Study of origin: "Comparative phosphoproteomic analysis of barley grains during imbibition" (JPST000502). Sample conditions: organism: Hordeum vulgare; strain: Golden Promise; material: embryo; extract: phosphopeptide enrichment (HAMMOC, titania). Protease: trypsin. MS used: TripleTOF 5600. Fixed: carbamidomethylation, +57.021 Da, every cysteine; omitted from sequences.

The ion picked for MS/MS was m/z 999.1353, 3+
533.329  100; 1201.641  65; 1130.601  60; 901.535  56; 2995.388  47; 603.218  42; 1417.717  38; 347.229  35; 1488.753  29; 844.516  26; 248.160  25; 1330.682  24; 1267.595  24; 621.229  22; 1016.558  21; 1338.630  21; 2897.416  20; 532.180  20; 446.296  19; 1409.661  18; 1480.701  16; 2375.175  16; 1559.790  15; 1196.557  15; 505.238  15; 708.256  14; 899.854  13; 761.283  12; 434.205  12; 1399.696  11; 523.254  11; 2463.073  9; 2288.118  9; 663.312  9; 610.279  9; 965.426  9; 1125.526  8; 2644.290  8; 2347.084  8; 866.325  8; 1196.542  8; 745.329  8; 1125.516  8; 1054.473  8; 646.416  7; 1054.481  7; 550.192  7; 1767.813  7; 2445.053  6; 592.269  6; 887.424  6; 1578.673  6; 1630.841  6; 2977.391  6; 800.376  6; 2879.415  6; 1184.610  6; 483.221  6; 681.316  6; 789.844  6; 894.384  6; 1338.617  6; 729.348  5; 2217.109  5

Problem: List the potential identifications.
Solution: {"(+42.01)-AAS(+79.97)PTASASGSAAAAAAAASEANDGPTLSVVTK": "almost certain"}

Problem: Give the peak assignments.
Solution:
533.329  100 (y5); 1201.641  65 (y12); 1130.601  60 (y11); 901.535  56 (y9); 2995.388  47 (parent); 603.218  42 (b6-H2O); 1417.717  38 (y14); 347.229  35 (y3); 1488.753  29 (y15); 844.516  26 (y8); 248.160  25 (y2); 1330.682  24 (y13); 1267.595  24 (b16-H3PO4); 621.229  22 (b6); 1016.558  21 (y10); 1338.630  21 (b17-H3PO4); 2897.416  20 (?); 532.180  20 (b5-H2O); 446.296  19 (y4); 1409.661  18 (b18-H3PO4); 1480.701  16 (b19-H3PO4); 2375.175  16 (y27); 1559.790  15 (y16); 1196.557  15 (b15-H3PO4); 505.238  15 (?); 708.256  14 (b7); 899.854  13 (?); 761.283  12 (b8-H2O); 434.205  12 (?); 1399.696  11 (y14-H2O); 523.254  11 (b6-H3PO4); 2463.073  9 (b28); 2288.118  9 (y26); 663.312  9 (?); 610.279  9 (b7-H3PO4); 965.426  9 (?); 1125.526  8 (?); 2644.290  8 (y30); 2347.084  8 (?); 866.325  8 (b9); 1196.542  8 (?); 745.329  8 (?); 1125.516  8 (b14-H3PO4); 1054.473  8 (?); 646.416  7 (y6); 1054.481  7 (b13-H3PO4); 550.192  7 (b5); 1767.813  7 (b22-H3PO4); 2445.053  6 (b28-H2O); 592.269  6 (?); 887.424  6 (?); 1578.673  6 (b19); 1630.841  6 (y17); 2977.391  6 (?); 800.376  6 (?); 2879.415  6 (?); 1184.610  6 (y12-NH3); 483.221  6 (?); 681.316  6 (b8-H3PO4); 789.844  6 (?); 894.384  6 (?); 1338.617  6 (?); 729.348  5 (?); 2217.109  5 (y25)

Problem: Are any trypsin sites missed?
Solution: The peptide contains none.

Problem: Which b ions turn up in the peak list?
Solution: b5, b6, b7, b9, b19 and b28.

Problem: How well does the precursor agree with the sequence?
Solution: The calculated value is m/z 999.1346, and the resulting error is +0.7 ppm.